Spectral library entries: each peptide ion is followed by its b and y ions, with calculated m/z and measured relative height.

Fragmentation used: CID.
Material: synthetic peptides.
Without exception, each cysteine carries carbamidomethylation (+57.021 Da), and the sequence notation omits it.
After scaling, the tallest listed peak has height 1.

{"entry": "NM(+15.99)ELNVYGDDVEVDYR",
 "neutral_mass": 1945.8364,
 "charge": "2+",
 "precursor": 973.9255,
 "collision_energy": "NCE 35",
 "moz": [338.182, 391.128, 453.209, 504.212, 552.278, 618.255, 665.302, 681.320, 717.324, 780.389, 880.387, 895.416, 916.904, 937.408, 1010.443, 1052.435, 1067.464, 1167.462, 1230.527, 1266.531, 1329.596, 1395.573, 1443.639, 1494.642, 1556.723, 1609.669, 1685.765, 1772.732],
 "i": [0.170, 0.060, 0.150, 0.100, 0.090, 0.070, 0.010, 0.210, 0.370, 0.070, 0.170, 0.110, 0.030, 0.030, 0.100, 0.040, 0.660, 0.030, 1.000, 0.080, 0.180, 0.060, 0.300, 0.100, 0.070, 0.080, 0.060, 0.020],
 "annotation": ["y2", "b3", "y3", "b4", "y4", "b5", "y11^2", "y5", "b6", "y6", "b7", "y7", "y15^2", "b8", "y8", "b9", "y9", "b10", "y10", "b11", "y11", "b12", "y12", "b13", "y13", "b14", "y14", "b15"]}

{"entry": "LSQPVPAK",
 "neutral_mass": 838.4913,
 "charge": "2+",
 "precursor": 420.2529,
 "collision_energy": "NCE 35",
 "moz": [147.113, 201.123, 315.203, 320.195, 329.182, 363.711, 414.271, 511.324, 525.303, 622.356, 639.382, 693.393, 726.414],
 "i": [0.010, 0.130, 0.270, 0.310, 0.110, 0.050, 0.040, 1.000, 0.100, 0.110, 0.220, 0.020, 0.090],
 "annotation": ["y1", "b2", "y3", "y6^2", "b3", "y7^2", "y4", "y5", "b5", "b6", "y6", "b7", "y7"]}

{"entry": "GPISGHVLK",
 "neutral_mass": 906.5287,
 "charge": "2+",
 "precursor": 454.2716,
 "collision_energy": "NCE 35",
 "moz": [147.113, 155.081, 260.197, 268.166, 355.198, 359.265, 377.235, 381.219, 412.219, 425.761, 496.324, 549.278, 553.346, 640.378, 648.346, 753.462, 761.430],
 "i": [0.060, 0.160, 0.090, 0.100, 0.100, 0.050, 0.060, 0.010, 0.020, 0.130, 0.060, 0.050, 0.340, 1.000, 0.120, 0.280, 0.230],
 "annotation": ["y1", "b2", "y2", "b3", "b4", "y3", "y7^2", "b8^2", "b5", "y8^2", "y4", "b6", "y5", "y6", "b7", "y7", "b8"]}

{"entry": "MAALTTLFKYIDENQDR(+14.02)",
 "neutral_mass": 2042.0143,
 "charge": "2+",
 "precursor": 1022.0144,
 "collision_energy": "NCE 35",
 "moz": [387.206, 432.220, 488.254, 489.278, 546.263, 570.810, 589.301, 671.325, 675.306, 684.865, 702.385, 727.867, 778.391, 790.333, 828.915, 849.454, 885.457, 903.417, 920.976, 956.494, 977.549, 1066.480, 1140.612, 1194.575, 1253.696, 1341.643, 1368.723, 1454.727, 1497.766, 1555.775, 1611.809, 1656.823, 1854.894],
 "i": [0.020, 0.010, 0.020, 0.010, 0.150, 0.070, 0.040, 0.040, 0.640, 0.030, 0.040, 0.010, 0.060, 0.300, 0.100, 0.100, 0.120, 0.360, 0.100, 0.030, 0.080, 1.000, 0.170, 0.480, 0.160, 0.680, 0.430, 0.170, 0.040, 0.130, 0.020, 0.090, 0.090],
 "annotation": ["b4", "y3", "b5", "b9^2", "y4", "b10^2", "b6", "y10^2", "y5", "b12^2", "b7", "y11^2", "y12^2", "y6", "y13^2", "b8", "y14^2", "y7", "y15^2", "y16^2", "b9", "y8", "b10", "y9", "b11", "y10", "b12", "y11", "b13", "y12", "b14", "y13", "b16"]}

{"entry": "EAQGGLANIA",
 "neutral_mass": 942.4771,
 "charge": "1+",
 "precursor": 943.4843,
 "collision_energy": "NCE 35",
 "moz": [556.273, 615.346, 627.310, 741.353, 743.405, 854.437],
 "i": [0.030, 0.040, 0.070, 0.090, 0.070, 1.000],
 "annotation": ["b6", "y7", "b7", "b8", "y8", "b9"]}

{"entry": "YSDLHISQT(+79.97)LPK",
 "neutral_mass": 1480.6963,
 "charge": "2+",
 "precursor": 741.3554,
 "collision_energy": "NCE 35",
 "moz": [244.166, 251.103, 357.250, 365.182, 366.130, 408.698, 472.727, 479.214, 502.252, 538.264, 558.794, 563.234, 616.273, 619.776, 659.824, 666.322, 668.303, 729.357, 753.354, 816.389, 866.438, 944.447, 1003.497, 1116.581, 1125.461, 1231.608, 1238.545, 1318.640],
 "i": [0.780, 0.130, 0.580, 0.100, 0.340, 0.070, 0.100, 0.220, 0.170, 0.160, 0.290, 0.440, 0.950, 0.340, 0.590, 0.070, 0.080, 1.000, 0.680, 0.100, 0.630, 0.180, 0.390, 0.100, 0.150, 0.020, 0.360, 0.020],
 "annotation": ["y2", "b2", "y3", "b6^2", "b3", "b7^2", "b8^2", "b4", "y8^2", "y4", "y9^2", "b9^2", "b5", "b10^2", "y11^2", "y5", "b11^2", "b6", "y6", "b7", "y7", "b8", "y8", "y9", "b9", "y10", "b10", "y11"]}